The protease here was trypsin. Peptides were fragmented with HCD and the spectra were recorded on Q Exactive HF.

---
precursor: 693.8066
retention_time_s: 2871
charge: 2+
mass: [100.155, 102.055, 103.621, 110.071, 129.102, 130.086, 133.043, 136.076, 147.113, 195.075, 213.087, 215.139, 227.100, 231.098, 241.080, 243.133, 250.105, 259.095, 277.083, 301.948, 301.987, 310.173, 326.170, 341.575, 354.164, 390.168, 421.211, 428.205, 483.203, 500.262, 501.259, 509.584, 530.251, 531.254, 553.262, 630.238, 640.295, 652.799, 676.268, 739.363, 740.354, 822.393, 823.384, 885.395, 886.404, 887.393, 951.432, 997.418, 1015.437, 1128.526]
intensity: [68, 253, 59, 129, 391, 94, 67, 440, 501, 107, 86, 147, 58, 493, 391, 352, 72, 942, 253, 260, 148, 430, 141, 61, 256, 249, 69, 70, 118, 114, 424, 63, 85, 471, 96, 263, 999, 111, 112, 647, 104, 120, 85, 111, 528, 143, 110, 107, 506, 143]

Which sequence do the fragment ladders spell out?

From precursor m/z 693.8066 and charge 2+, the neutral mass comes to 1385.599 Da.

Starting from water plus a proton (19.018), the y series reads from the C-terminus:
y1 147.113: +128.095 = K
y2 310.173: +163.060 = Y
y4 553.262: +243.089 = possibly D + Q, or E + N, or G + W
y5 640.295: +87.033 = S
y6 739.363: +99.068 = V
y7 886.404: +147.041 = M(+15.99)
y8 1015.437: +129.033 = E
y9 1128.526: +113.089 = L/I
Mass difference, last y ion to MH+: 258.08 = perhaps E + E

These singly charged ions give only part of the sequence: [258.08 Da]LEM[+15.9949]VS[243.089 Da]YK. I and L are not distinguished.

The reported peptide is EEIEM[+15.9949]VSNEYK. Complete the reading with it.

EE weighs 258.085, for the gap of 258.08.
NE weighs 243.086, for the gap of 243.089.
The peptide's calculated mass is 1385.602 Da.

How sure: high, 99%
Fragment matches: a1 (102.055), y1-H2O (129.102), y1-NH3 (130.086), imm Y (136.076), y1 (147.113), internal-EI-CO (215.139), a2 (231.098), b2-H2O (241.080), internal-EI (243.133), b2 (259.095), internal-EM[+15.9949] (277.083), y2 (310.173), b3-H2O (354.164), internal-IEM[+15.9949] (390.168), y3-H2O (421.211), b4-H2O (483.203), y4 (553.262), b5-H2O (630.238), y5 (640.295), y6 (739.363), y7 (886.404), y8 (1015.437), y9 (1128.526)